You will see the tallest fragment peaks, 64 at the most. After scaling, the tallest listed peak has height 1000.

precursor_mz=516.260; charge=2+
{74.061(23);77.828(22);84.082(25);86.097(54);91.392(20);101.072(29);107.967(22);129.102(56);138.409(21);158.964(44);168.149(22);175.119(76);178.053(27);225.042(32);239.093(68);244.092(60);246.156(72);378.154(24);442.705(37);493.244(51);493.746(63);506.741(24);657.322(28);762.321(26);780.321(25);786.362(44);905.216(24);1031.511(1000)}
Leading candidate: LREEEEAR
ID confidence: 0.90
Matched intensity: 64%; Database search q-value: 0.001; Protein match: Protein involved in gliding motility SprD (SAMN05444388_108159, A0A1M5RII7); Protein positions: 980-987; Organism: Flavobacterium johnsoniae
Fragment ions:
| m/z | ion |
|---|---|
| 1031.51 | p |
| 175.12 | y1 |
| 246.16 | y2 |
| 86.10 | imm L/I |
| 786.36 | b6 |
| 657.32 | b5 |
| 762.32 | y6 |

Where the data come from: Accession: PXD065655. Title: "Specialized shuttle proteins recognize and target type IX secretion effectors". Derived from Flavobacterium johnsoniae. Conditions of this sample: strain: CJ1827 (streptomycin-resistant derivative of ATCC 17061); material: cell lysate; medium: Casitone Yeast Extract (CYE); extract: anti-GFP co-immunoprecipitation after DSSO cross-linking. The peptides come from proteins digested with trypsin. Acquisition instrument: Q Exactive Plus. Note that fragments of known charge are reported as if singly charged.